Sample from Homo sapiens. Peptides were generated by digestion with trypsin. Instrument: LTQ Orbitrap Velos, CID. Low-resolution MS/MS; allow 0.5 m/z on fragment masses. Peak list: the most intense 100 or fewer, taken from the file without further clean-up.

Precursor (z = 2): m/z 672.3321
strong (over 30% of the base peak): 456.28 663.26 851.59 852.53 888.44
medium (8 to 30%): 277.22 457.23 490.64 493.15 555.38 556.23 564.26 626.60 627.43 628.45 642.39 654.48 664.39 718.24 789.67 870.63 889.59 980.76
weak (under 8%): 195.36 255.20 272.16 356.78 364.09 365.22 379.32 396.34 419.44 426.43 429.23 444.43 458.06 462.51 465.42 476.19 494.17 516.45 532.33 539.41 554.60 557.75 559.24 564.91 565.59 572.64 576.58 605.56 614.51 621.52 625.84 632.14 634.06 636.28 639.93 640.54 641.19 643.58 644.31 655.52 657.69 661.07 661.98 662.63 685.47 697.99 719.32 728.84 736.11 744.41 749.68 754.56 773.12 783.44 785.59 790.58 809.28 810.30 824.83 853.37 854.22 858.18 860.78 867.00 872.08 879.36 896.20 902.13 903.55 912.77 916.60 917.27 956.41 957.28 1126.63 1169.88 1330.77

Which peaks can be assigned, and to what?
456.28 (y4); 555.38 (y5); 626.60 (y6); 754.56 (y8); 851.59 (y9); 980.76 (y10); 490.64 (y10 2+); 564.26 (y11 2+); 364.09 (b3); 493.15 (b4); 718.24 (b7); 888.44 (b9); 663.26 (parent-H2O 2+); 457.23 (y4 isotope); 494.17 (b4 isotope); 719.32 (b7 isotope); 852.53 (y9 isotope); 889.59 (b9 isotope)

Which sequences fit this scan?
{"SEM[Oxidation]EPGAAVPALR": "firm, 99%"}